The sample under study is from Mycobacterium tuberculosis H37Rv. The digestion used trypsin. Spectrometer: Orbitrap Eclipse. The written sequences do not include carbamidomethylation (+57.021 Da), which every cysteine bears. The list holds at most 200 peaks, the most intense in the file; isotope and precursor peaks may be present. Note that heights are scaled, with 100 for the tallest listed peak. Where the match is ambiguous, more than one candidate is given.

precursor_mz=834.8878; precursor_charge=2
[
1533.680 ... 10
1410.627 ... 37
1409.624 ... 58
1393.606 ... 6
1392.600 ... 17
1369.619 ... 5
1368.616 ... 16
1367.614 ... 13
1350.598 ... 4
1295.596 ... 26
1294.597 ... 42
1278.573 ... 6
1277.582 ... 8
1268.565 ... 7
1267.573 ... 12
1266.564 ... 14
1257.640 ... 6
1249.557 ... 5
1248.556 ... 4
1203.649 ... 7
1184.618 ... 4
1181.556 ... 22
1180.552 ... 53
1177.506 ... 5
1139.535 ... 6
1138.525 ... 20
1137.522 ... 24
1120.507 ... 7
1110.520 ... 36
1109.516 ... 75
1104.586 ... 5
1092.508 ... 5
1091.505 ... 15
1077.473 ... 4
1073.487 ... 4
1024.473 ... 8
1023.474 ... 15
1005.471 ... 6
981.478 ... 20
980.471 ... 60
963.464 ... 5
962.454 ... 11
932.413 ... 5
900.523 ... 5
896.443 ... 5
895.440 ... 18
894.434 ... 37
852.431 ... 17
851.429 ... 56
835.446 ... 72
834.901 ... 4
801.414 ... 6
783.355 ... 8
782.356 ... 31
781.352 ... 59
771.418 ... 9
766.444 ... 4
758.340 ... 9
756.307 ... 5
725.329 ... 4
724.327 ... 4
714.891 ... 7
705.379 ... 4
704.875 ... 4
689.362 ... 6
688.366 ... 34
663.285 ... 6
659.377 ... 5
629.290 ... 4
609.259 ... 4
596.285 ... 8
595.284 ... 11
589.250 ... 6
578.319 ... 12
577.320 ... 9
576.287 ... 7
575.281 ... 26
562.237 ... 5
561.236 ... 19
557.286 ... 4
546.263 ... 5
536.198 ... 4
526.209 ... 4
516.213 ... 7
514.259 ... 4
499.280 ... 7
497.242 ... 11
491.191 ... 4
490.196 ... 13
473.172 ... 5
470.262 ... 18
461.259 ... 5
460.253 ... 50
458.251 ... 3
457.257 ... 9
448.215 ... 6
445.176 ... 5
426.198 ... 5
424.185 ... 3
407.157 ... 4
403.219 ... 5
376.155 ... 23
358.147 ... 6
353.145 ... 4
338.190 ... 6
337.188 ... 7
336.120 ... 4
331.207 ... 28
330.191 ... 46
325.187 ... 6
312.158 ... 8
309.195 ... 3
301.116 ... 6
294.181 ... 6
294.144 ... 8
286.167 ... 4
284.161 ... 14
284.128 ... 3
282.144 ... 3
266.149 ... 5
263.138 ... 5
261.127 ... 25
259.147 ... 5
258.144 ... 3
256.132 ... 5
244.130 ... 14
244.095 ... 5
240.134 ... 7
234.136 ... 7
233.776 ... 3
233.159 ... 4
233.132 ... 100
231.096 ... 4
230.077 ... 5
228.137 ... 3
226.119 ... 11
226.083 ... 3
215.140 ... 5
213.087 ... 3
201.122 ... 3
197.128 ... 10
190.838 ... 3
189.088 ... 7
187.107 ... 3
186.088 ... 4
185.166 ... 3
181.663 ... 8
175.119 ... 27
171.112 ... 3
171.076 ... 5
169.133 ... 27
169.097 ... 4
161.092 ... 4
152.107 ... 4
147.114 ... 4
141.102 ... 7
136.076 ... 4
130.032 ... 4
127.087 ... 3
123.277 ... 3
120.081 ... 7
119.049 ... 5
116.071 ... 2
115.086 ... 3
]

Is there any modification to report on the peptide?
None to report.

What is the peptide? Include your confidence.
1) TSLTENEIGEFSGER - near certain

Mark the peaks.
120.081 -> F immonium | 161.092 -> a2 | 171.076 -> b2-H2O | 175.119 -> y1 | 189.088 -> b2 | 284.161 -> b3-H2O | 403.219 -> b4 | 448.215 -> y4 | 514.259 -> b5-H2O | 595.284 -> y5 | 596.285 -> y5 isotope | 724.327 -> y6 | 781.352 -> y7 | 782.356 -> y7 isotope | 783.355 -> y7 2nd isotope | 894.434 -> y8 | 895.440 -> y8 isotope | 896.443 -> y8 2nd isotope | 1005.471 -> y9-H2O | 1023.474 -> y9 | 1024.473 -> y9 isotope | 1120.507 -> y10-NH3 | 1137.522 -> y10 | 1138.525 -> y10 isotope | 1139.535 -> y10 2nd isotope | 1248.556 -> y11-H2O | 1249.557 -> y11-H2O isotope | 1266.564 -> y11 | 1267.573 -> y11 isotope | 1268.565 -> y11 2nd isotope | 1350.598 -> y12-NH3 | 1367.614 -> y12 | 1368.616 -> y12 isotope | 1369.619 -> y12 2nd isotope
Further peaks fit a co-eluting peptide: M[Oxidation]IDNAEEYLDEGVR, 2+, precursor 835.37. Ions: 261.127 -> b2 | 376.155 -> b3 | 460.253 -> y4 | 490.196 -> b4 | 561.236 -> b5 | 575.281 -> y5 | 688.366 -> y6 | 851.429 -> y7 | 980.471 -> y8 | 1109.516 -> y9 | 1180.552 -> y10 | 1294.597 -> y11 | 1409.624 -> y12